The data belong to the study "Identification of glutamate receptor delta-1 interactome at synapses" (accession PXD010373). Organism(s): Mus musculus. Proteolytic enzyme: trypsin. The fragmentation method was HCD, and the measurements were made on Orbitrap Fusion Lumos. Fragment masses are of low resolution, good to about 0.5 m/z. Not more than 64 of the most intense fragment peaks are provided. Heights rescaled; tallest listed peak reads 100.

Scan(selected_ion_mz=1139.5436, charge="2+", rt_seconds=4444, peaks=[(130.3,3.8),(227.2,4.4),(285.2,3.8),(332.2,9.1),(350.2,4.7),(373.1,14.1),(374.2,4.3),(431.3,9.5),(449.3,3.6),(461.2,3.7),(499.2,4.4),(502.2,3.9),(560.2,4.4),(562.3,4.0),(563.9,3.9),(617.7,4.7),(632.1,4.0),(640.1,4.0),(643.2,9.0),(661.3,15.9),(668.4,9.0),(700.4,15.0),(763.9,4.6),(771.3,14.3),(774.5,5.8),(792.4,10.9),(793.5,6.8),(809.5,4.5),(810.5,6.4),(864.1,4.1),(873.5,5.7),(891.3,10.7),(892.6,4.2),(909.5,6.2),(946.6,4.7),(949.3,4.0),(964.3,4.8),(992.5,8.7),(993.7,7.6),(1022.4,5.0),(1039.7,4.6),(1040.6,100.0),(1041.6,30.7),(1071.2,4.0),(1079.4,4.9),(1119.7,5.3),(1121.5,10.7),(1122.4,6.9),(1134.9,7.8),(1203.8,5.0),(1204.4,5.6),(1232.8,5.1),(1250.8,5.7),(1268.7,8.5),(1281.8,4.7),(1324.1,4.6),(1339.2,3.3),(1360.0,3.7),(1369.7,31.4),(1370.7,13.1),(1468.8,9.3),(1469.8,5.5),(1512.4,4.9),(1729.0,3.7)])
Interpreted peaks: 332.2 b3-H2O, 350.2 b3, 373.1 y3, 374.2 y3 13C, 431.3 b4-H2O, 449.3 b4, 502.2 y4, 661.3 b6-H2O, 700.4 y6, 771.3 y7, 792.4 b7-H2O, 793.5 b7-H2O 13C, 810.5 b7, 891.3 b8-H2O, 909.5 b8, 992.5 b9-H2O, 1040.6 y10, 1041.6 y10 13C, 1121.5 b10-H2O, 1122.4 b10-H2O 13C, 1268.7 y12, 1369.7 y13, 1370.7 y13 13C, 1468.8 y14, 1469.8 y14 13C, 1729.0 y16
Top hit: TFTVTEMVTEVPGDAPTEPEK
Estimated confidence: almost certain
Also possible: none found
Modified residues: none
Mass error: +0.2 ppm
Matched intensity: 66%
Bond coverage: 11 of 20
Source protein: Immunoglobulin G-binding protein G (spg, P06654)
Protein's organism: Streptococcus sp.
Measured neutral mass: 2277.073 Da
Order not shown by the fragments: T1-T3, E6-M7, E10-V11, P12-D14, P16-T17, P19-K21